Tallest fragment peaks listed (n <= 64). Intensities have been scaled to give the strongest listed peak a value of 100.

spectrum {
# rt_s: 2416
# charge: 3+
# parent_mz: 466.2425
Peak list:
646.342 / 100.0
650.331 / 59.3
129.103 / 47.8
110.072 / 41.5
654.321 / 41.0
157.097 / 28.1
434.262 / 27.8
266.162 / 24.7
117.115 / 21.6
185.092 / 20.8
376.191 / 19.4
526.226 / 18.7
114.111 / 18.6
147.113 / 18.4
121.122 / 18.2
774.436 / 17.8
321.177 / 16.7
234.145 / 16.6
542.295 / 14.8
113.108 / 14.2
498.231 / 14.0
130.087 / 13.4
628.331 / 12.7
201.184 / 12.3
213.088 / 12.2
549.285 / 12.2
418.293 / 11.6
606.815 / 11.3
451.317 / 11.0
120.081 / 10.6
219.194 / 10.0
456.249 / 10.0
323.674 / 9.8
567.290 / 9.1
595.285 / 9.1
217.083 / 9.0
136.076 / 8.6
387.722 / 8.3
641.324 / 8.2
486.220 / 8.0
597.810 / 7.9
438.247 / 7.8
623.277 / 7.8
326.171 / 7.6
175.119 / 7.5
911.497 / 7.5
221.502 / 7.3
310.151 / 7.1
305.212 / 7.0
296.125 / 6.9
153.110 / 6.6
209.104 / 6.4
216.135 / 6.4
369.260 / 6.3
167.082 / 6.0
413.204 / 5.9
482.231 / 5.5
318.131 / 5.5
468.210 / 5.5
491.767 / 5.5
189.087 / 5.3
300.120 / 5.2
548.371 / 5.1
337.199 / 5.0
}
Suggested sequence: PSETAHKPDLSSK (secure, 99%)
Modifications: none
Chemical formula: C59H97N17O22
Monoisotopic mass: 1395.6994 Da
Share of listed intensity explained: 73%
Protein: Tight junction protein 1 (TJP1, Q07157)
Organism: Homo sapiens
What each peak is: {"147.113": "y1", "234.145": "y2", "321.177": "y3", "434.262": "y4", "549.285": "y5", "646.342": "y6", "323.674": "y6²⁺", "774.436": "y7", "387.722": "y7²⁺", "911.497": "y8", "456.249": "y8²⁺", "491.767": "y9²⁺", "542.295": "y10²⁺", "606.815": "y11²⁺", "650.331": "y12²⁺", "185.092": "b2", "486.220": "b5", "623.277": "b6", "376.191": "b7²⁺", "482.231": "b9²⁺", "129.103": "y1-H2O", "130.087": "y1-NH3", "216.135": "y2-H2O", "628.331": "y6-H2O", "597.810": "y11-H2O²⁺", "641.324": "y12-H2O²⁺", "167.082": "b2-H2O", "296.125": "b3-H2O", "468.210": "b5-H2O", "157.097": "a2", "595.285": "a6", "189.087": "int. SE-CO", "209.104": "int. AH", "213.088": "int. PD", "217.083": "int. SE", "266.162": "int. HK", "300.120": "int. SET-H2O", "310.151": "int. TAH", "318.131": "int. SET", "326.171": "int. PDL", "337.199": "int. AHK", "413.204": "int. PDLS", "438.247": "int. TAHK", "110.072": "Imm-H"}

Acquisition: Sample organism: Homo sapiens. Fragmented using HCD.